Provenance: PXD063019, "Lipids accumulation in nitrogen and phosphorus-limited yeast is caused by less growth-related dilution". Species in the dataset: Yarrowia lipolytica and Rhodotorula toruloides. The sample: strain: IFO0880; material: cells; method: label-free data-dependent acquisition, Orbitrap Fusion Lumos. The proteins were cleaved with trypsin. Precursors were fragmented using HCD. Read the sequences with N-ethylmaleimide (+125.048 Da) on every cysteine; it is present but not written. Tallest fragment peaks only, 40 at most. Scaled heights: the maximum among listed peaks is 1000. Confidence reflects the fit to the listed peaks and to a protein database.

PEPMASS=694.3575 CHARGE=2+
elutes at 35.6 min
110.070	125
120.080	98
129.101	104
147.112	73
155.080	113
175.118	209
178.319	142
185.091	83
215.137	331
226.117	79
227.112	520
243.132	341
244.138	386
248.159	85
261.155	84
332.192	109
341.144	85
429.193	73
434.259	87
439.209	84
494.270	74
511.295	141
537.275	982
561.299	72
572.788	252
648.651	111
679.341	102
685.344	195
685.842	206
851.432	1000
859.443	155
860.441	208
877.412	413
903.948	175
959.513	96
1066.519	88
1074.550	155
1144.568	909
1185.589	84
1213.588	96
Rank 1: SRPGLPQDAGSFR, probability 90%
Modified residues: none
Calculated mass: 1386.7004 Da
Precursor error: +0.0 ppm
Cleavages seen: 5 of 12
Precursor neutral mass: 1386.700 Da
Stretches of unproven order: S1-R2, P3-L5, P6-D8, A9-S11
What each peak is:
110.070	125 [unassigned]
120.080	98 [imm. F]
129.101	104 [unassigned]
147.112	73 [unassigned]
155.080	113 [int. PG]
175.118	209 [y1]
178.319	142 [unassigned]
185.091	83 [unassigned]
215.137	331 [unassigned]
226.117	79 [int. PQ]
227.112	520 [b2-NH3]
243.132	341 [unassigned]
244.138	386 [b2]
248.159	85 [unassigned]
261.155	84 [unassigned]
332.192	109 [unassigned]
341.144	85 [int. PQD]
429.193	73 [unassigned]
434.259	87 [unassigned]
439.209	84 [y8(2+)]
494.270	74 [b5-NH3]
511.295	141 [b5]
537.275	982 [y5]
561.299	72 [unassigned]
572.788	252 [y11(2+)]
648.651	111 [unassigned]
679.341	102 [unassigned]
685.344	195 [p-H2O(2+)]
685.842	206 [p-NH3(2+)]
851.432	1000 [b8]
859.443	155 [unassigned]
860.441	208 [unassigned]
877.412	413 [y8]
903.948	175 [unassigned]
959.513	96 [unassigned]
1066.519	88 [b11]
1074.550	155 [unassigned]
1144.568	909 [y11]
1185.589	84 [a12]
1213.588	96 [b12]